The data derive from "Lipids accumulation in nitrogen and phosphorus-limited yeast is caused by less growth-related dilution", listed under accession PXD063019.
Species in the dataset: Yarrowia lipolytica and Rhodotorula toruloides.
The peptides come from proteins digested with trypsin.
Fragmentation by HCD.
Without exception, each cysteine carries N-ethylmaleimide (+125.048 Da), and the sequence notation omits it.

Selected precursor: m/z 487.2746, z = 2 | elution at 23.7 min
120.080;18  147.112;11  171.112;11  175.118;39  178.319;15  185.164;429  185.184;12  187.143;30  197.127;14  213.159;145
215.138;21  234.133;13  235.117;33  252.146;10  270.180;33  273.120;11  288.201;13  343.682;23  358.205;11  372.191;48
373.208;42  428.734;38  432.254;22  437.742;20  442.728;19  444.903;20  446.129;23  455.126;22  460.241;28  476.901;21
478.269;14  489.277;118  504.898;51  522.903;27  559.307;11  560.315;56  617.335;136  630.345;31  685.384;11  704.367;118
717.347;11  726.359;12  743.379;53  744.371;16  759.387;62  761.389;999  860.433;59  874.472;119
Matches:
  VLGSGAGGTVR, 0.99
Mods: none
Formula: C40H72N14O14
Calculated mass: 972.5352 Da
Mass error: -0.6 ppm
Residues whose order the peaks leave open: G8-V10
Fragment ions: y9 at 761.389 | a2 at 185.164 | b2 at 213.159 | y7 at 617.335 | y10 at 874.472 | y8 at 704.367 | y5 at 489.277 | y6 at 560.315 | y9-H2O at 743.379 | y9-H2O 2+ at 372.191 | y1 at 175.118 | y10-H2O 2+ at 428.734 | b3 at 270.180 | y8-H2O 2+ at 343.682 | y4 at 432.254 | y10 2+ at 437.742 | prec-H2O 2+ at 478.269 | int. LG at 171.112 | y3-NH3 at 358.205 | int. GSGA at 273.120